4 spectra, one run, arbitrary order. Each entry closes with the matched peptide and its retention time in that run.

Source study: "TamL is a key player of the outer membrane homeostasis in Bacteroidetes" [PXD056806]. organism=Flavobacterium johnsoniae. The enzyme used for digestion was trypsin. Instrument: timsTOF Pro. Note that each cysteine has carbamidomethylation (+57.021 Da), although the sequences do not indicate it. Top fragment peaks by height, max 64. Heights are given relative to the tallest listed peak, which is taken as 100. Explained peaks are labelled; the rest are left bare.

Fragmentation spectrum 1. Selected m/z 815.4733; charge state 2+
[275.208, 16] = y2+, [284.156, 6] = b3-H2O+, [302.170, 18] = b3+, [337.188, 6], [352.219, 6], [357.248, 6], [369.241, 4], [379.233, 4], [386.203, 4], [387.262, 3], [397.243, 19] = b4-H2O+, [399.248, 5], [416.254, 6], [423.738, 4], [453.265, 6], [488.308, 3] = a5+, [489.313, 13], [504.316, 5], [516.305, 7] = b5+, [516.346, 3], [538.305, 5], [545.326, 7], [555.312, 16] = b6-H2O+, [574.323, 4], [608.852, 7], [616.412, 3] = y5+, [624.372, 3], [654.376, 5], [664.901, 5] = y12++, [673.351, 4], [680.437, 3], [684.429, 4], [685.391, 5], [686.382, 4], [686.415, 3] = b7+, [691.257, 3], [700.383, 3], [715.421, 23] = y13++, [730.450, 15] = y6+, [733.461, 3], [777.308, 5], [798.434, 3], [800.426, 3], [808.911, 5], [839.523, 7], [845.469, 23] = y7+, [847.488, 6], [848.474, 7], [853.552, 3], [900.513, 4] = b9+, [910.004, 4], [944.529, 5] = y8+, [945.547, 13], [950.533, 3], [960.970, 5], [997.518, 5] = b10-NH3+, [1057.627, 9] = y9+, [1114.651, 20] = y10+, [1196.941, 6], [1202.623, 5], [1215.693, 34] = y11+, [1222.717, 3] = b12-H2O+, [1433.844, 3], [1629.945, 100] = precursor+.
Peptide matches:
  SITITGLVN(deam)NILDKK (confidence 0.98)
RT (min): 72.1

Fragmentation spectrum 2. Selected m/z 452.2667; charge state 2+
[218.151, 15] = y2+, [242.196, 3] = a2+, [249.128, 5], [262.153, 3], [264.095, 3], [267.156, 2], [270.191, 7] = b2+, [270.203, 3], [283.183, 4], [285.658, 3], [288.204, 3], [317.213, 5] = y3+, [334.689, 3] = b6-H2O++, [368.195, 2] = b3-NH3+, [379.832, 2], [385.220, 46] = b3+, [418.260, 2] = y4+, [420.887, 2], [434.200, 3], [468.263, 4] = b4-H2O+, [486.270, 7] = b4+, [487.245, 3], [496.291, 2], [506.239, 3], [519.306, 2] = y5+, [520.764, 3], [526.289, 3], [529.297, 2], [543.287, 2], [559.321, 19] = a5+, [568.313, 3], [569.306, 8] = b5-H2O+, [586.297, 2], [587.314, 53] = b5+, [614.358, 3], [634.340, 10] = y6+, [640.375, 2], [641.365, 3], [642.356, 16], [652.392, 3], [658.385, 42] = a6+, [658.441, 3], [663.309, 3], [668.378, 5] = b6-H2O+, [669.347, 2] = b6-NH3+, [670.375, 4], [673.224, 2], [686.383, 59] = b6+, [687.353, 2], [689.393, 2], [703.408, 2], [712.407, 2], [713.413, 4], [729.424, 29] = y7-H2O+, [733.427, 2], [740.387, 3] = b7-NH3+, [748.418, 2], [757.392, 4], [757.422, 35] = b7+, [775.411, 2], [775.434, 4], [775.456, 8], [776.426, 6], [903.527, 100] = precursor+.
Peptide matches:
  RIN(deam)TTVAK (confidence 0.99)
RT (min): 9.1

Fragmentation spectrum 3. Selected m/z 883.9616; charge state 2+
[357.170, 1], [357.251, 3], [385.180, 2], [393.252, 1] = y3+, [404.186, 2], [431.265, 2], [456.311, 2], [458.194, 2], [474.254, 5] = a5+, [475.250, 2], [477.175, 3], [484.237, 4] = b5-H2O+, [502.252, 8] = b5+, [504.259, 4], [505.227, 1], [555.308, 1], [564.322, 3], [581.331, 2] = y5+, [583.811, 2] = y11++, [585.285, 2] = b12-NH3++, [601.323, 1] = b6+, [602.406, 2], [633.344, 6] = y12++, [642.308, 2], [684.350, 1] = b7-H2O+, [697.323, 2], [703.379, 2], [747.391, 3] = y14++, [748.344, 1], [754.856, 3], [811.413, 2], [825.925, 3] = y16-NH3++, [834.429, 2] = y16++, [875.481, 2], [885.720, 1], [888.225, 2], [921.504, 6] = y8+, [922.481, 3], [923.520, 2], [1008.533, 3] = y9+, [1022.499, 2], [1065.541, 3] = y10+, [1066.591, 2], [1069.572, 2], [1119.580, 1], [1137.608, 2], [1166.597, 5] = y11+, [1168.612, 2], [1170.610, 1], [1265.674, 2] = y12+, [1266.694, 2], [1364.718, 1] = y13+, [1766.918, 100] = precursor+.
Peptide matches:
  VSSEVVTGSPDKSTFVK (confidence 0.99)
RT (min): 63.9

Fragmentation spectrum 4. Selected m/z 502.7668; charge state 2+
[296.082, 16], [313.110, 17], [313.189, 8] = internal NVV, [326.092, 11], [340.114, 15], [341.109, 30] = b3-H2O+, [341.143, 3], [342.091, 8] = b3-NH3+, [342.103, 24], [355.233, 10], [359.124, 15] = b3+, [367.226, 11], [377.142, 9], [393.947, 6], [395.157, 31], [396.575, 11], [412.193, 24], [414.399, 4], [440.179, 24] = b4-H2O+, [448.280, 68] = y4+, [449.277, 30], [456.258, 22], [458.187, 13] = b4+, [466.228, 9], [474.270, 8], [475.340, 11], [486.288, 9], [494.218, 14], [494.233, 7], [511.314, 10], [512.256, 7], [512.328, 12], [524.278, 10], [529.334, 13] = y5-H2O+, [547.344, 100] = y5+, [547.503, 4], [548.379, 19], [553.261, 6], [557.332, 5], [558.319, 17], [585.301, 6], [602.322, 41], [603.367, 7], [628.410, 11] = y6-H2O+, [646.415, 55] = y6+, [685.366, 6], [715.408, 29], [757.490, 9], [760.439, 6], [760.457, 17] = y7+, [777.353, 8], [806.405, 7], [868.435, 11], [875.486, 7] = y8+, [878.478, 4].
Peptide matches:
  EN(deam)NVVTSLK (confidence 0.95)
RT (min): 28.5